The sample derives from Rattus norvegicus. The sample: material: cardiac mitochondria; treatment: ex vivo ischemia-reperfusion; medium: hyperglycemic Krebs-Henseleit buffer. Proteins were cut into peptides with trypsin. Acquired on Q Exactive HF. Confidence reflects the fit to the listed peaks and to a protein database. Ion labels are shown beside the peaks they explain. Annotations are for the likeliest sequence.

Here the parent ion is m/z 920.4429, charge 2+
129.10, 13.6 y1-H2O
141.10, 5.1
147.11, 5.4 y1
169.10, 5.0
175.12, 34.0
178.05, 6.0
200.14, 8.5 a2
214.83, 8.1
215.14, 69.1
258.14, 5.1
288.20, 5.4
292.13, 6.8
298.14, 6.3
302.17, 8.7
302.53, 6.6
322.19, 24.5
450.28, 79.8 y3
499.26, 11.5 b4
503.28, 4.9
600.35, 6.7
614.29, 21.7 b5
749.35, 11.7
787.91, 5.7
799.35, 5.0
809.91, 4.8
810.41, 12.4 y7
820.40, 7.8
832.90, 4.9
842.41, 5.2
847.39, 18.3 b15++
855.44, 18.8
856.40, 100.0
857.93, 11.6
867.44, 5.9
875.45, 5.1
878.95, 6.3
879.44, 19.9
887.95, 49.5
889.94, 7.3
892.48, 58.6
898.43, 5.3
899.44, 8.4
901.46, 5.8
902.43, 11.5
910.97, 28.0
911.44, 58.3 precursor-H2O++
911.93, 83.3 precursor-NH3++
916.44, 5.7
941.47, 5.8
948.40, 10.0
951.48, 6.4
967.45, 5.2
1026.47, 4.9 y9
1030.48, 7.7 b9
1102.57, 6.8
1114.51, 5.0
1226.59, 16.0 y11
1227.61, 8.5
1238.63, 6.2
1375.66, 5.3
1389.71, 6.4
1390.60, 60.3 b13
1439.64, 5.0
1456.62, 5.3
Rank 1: NLRDDISSETSGDFRK (good)
Mass error: -2.5 ppm
Intensity explained: 37%
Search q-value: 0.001
From protein: Annexin A3 (Anxa3, P14669)
Measured neutral mass: 1838.871 Da
Residues the ladder does not order: N1-D4, I6-S7, S8-E9, T10-D13, F14-R15